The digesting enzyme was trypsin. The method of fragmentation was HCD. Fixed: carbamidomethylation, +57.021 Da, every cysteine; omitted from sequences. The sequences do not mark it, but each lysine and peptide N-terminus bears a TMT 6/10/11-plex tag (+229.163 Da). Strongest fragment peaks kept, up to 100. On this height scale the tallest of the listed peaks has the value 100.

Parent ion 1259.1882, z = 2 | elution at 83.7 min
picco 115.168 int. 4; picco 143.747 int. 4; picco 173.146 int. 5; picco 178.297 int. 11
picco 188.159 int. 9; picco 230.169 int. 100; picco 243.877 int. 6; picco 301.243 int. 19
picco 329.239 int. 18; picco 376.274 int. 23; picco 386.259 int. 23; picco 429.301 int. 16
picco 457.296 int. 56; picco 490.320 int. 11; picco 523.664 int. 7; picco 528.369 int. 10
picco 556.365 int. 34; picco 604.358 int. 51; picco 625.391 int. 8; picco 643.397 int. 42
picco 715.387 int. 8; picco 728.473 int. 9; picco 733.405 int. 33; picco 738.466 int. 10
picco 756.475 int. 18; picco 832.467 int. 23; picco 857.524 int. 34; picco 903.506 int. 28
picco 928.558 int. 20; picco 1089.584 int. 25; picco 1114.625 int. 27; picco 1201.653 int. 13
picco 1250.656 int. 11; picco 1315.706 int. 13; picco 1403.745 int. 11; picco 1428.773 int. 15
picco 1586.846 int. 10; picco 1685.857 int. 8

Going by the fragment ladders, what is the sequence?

The uncharged mass of the precursor at m/z 1259.1882 (2+) is 2516.362 Da.

Reading from the C-terminal end, the y series starts at water plus a proton (19.018):
y1 376.274: +357.256 = K(+229.16)
y2 490.320: +114.046 = N
y(n) 604.358: +114.038 = a mass that would fit N, or G + G
y(n) 733.405: +129.047 = E
y(n) 832.467: +99.062 = V
y(n) 903.506: +71.039 = A
y(n) 1089.584: +186.078 = W
y(n) 1403.745: +314.161 = an unresolved gap
Delta mass, final y ion to intact peptide (MH+): 1113.62 = an unresolved gap

b ions in order from the N-terminus, measured from a proton (1.007):
b1 329.239: +328.232 = V with the terminal +229.16
b2 386.259: +57.020 = G
b3 457.296: +71.037 = A
b4 556.365: +99.069 = V
b5 643.397: +87.032 = S
b6 756.475: +113.078 = L/I
b7 857.524: +101.049 = T
b8 928.558: +71.034 = A
b(n) 1114.625: +186.067 = a gap that may be W, or A + D, or E + G (this step gives no order)
b(n) 1201.653: +87.028 = S
b(n) 1315.706: +114.053 = N
b(n) 1428.773: +113.067 = L/I

So far the sequence reads VGAVSLTA[gap 186.067]SNLWAVE[gap 114.038]NK, with masses in place of the unread parts. Read L as L or I.

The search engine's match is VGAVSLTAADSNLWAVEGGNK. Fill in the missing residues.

186.067 Da is AD, whose residues add up to 186.064.
114.038 Da is GG, whose residues add up to 114.043.
Total: 2516.364 Da calculated, 2516.362 Da from the precursor.

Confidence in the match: confident
Fragment matches:
376.274: y1
490.320: y2
604.358: y4
733.405: y5
832.467: y6
903.506: y7
1089.584: y8
1403.745: y11
329.239: b1
386.259: b2
457.296: b3
556.365: b4
643.397: b5
756.475: b6
857.524: b7
928.558: b8
1114.625: b10
1201.653: b11
1315.706: b12
1428.773: b13
715.387: y5-H2O
625.391: b5-H2O
738.466: b6-H2O
301.243: a1
429.301: a3
528.369: a4
1250.656: p-NH3²⁺
230.169: tag ion